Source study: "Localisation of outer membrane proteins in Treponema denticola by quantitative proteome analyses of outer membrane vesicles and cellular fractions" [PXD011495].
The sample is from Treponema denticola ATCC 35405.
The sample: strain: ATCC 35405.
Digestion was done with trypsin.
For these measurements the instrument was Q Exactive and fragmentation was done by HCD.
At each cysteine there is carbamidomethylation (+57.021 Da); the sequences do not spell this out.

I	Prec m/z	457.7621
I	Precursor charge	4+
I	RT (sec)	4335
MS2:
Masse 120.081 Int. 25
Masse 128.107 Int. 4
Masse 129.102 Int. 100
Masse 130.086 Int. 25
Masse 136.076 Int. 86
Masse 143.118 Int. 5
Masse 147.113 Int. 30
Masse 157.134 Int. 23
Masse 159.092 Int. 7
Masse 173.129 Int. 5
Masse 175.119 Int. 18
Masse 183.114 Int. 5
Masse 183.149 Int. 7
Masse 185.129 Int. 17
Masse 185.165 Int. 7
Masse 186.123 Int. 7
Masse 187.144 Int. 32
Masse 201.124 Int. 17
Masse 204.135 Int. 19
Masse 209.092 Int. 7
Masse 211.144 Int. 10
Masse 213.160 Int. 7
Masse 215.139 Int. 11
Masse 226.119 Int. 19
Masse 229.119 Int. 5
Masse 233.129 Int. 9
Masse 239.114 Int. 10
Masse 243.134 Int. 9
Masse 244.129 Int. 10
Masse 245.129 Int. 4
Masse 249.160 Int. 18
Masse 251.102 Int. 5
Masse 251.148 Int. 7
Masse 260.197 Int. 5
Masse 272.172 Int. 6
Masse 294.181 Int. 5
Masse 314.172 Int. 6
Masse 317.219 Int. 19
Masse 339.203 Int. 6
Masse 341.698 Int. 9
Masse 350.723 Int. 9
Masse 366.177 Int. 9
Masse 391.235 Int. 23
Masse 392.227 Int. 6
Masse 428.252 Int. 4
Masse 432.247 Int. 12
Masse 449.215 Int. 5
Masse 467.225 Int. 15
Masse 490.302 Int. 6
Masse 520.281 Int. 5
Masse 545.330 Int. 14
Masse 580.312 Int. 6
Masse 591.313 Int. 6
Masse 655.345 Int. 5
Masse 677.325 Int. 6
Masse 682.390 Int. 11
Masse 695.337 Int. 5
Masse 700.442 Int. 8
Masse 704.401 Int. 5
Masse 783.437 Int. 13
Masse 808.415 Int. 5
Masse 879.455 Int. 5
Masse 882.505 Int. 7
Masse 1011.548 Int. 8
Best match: LYDKLAIEVTHIDLGK
Est. probability: 0.99
Mods: none
Theoretical neutral mass: 1827.0142 Da
Precursor error: +2.8 ppm
Bonds covered: 11 of 15
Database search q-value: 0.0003
Source protein: Thioesterase family protein (TDE_2225, Q73KJ3)
Observed mass: 1827.019 Da
Peak labels: 147.113 y(1) | 204.135 y(2) | 317.219 y(3) | 432.247 y(4) | 545.330 y(5) | 682.390 y(6) | 341.698 y(6)++ | 783.437 y(7) | 882.505 y(8) | 1011.548 y(9) | 520.281 b(4) | 704.401 b(6) | 129.102 y(1)-H2O | 130.086 y(1)-NH3 | 186.123 y(2)-H2O | 249.160 a(2) | 314.172 internal AIE | 366.177 internal HID | 428.252 internal DKLA | 467.225 internal EVTH | 136.076 Imm-Y